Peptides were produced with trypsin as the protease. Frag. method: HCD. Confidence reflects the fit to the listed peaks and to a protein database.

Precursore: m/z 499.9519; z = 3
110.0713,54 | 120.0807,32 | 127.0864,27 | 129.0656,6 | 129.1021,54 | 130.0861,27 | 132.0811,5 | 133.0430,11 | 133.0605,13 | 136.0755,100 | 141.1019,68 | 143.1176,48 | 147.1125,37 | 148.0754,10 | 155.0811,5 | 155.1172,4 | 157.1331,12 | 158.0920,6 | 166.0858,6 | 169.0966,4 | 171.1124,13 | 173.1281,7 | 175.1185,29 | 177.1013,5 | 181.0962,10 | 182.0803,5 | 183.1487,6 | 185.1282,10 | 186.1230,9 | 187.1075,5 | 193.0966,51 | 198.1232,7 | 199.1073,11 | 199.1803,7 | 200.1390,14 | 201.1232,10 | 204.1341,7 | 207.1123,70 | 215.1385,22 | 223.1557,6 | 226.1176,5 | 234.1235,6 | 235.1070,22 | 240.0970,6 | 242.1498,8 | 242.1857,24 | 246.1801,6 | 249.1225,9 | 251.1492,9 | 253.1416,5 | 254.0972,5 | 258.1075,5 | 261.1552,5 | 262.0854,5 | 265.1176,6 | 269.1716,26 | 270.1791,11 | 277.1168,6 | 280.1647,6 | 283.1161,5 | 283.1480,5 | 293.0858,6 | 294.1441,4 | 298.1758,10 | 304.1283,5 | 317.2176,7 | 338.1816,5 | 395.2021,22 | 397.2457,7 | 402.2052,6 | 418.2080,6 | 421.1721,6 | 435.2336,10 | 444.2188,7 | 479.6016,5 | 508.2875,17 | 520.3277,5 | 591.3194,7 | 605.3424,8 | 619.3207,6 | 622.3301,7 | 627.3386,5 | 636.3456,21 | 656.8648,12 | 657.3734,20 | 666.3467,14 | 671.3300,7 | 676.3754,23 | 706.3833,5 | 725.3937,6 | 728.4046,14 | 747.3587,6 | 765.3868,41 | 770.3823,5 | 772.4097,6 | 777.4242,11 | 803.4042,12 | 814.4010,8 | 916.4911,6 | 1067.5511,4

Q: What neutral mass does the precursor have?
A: A neutral mass of 1496.834 Da follows from (m/z − 1.00728) × 3.

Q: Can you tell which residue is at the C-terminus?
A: It is lysine (K).

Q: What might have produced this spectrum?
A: [+57.0215]-KPTVVLHGYEAVK
Assignment confidence: 85%
Alternative assignments: K[+57.0215]PTVVLHGYEAVK (confidence 5%)

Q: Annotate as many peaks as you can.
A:
  110.0713 Imm-H
  129.1021 y1-H2O+
  130.0861 y1-NH3+
  136.0755 Imm-Y
  147.1125 y1+
  186.1230 b1+
  242.1498 b4++
  246.1801 y2+
  280.1647 int. PTV-H2O
  298.1758 int. PTV
  317.2176 y3+
  397.2457 int. PTVV
  402.2052 y7++
  421.1721 int. GYEA
  508.2875 y9++
  591.3194 b10++
  656.8648 y12++
  666.3467 y6+
  676.3754 b12++
  803.4042 y7+
  916.4911 y8+

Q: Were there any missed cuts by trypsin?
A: No, none.